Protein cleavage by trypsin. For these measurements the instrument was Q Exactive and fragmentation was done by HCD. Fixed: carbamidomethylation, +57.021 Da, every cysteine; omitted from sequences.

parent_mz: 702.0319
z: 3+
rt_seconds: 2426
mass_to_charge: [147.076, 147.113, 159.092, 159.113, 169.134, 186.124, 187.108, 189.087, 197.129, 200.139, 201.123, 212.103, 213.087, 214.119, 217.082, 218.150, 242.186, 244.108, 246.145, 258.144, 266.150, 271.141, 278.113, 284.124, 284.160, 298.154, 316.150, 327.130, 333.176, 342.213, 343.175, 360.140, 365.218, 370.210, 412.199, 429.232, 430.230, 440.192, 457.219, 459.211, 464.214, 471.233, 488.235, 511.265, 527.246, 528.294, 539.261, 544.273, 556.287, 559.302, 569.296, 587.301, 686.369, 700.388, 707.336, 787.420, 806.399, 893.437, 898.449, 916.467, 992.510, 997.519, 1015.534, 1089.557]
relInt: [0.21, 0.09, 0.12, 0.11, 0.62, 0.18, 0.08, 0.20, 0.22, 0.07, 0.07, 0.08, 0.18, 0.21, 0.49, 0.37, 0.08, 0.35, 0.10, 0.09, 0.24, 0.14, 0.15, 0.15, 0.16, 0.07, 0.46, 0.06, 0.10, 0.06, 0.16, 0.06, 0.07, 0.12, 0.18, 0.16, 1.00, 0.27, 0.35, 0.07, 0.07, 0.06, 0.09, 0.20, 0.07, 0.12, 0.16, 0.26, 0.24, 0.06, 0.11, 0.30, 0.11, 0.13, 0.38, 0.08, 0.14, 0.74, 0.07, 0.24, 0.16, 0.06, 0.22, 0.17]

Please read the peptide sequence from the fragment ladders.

For precursor m/z 702.0319 and charge 3+: neutral mass 2103.074 Da.

y ladder (C-terminus first), start = water + proton (19.018):
y1 147.113: +128.095 = K
y2 218.150: +71.037 = A
y3 333.176: +115.026 = D
y4 430.230: +97.054 = P
y5 544.273: +114.043 = N
y6 707.336: +163.063 = Y
y7 806.399: +99.063 = V
y8 893.437: +87.038 = S
y9 992.510: +99.073 = V
y10 1089.557: +97.047 = P
From the last y ion up to MH+: 1014.52 = a stretch of undetermined residues

b ladder (N-terminus first), start = proton (1.007):
b2 217.082: +216.075 = a gap that fits D + T, or E + S (order open)
b3 316.150: +99.068 = V
b4 429.232: +113.082 = L/I
b6 686.369: +257.137 = a gap that fits E + K, or R + T (order open)
b7 787.420: +101.051 = T
b8 916.467: +129.047 = E
b9 1015.534: +99.067 = V

Reading, N- to C-terminus: [216.075]VL[257.137]TEVPVSVYNPDAK (unresolved stretches are given as masses). L stands for leucine or isoleucine, which have the same mass.

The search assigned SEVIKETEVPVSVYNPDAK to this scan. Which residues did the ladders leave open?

SE accounts for the 216.075 gap (calc. 216.075).
KE accounts for the 257.137 gap (calc. 257.138).
Calculated mass 2103.074 Da; observed 2103.074 Da.

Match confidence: 99%
Fragment ions:
- 147.11: y1 +K
- 218.15: y2 +A
- 333.18: y3 +D
- 430.23: y4 +P
- 544.27: y5 +N
- 707.34: y6 +Y
- 806.40: y7 +V
- 893.44: y8 +S
- 992.51: y9 +V
- 1089.56: y10 +P
- 217.08: b2 +SE
- 316.15: b3 +V
- 429.23: b4 +I
- 686.37: b6 +KE
- 787.42: b7 +T
- 916.47: b8 +E
- 1015.53: b9 +V
- 200.14: y2-H2O
- 201.12: y2-NH3
- 527.25: y5-NH3
- 898.45: b8-H2O
- 997.52: b9-H2O
- 189.09: a2
- 159.11: internal VS-CO
- 169.13: internal VP-CO
- 187.11: internal VS
- 197.13: internal VP
- 212.10: internal NP
- 213.09: internal PD
- 242.19: internal IK
- 258.14: internal KE
- 266.15: internal PVS-H2O
- 278.11: internal YN
- 284.12: internal PDA
- 284.16: internal PVS
- 327.13: internal NPD
- 360.14: internal ETE
- 459.21: internal ETEV
- 464.21: internal SVYN
- 488.24: internal KETE